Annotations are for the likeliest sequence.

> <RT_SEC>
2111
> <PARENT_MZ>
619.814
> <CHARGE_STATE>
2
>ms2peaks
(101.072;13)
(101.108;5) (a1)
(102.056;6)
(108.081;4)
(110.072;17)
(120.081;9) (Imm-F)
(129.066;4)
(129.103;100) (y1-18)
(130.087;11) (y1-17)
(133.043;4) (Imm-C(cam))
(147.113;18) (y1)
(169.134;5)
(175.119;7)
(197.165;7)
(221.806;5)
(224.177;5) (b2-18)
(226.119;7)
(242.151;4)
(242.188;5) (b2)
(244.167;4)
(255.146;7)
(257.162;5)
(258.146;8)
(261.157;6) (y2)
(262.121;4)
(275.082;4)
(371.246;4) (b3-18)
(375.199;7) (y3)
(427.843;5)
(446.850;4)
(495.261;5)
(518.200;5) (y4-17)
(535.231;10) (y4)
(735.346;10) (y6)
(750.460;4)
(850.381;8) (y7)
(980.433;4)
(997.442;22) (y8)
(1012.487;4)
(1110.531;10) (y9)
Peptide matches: {"KLFDSIC[Carbamidomethyl]NNK": 0.99}
Modifications: carbamidomethylation on C7; Monoisotopic mass: 1237.6125 Da; Bond coverage: 8 of 9; Measured neutral mass: 1237.613 Da

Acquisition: Source organism: Homo sapiens. The sample: material: liver tissue; method: LC-MS/MS, Q Exactive HF. Fragmentation | HCD.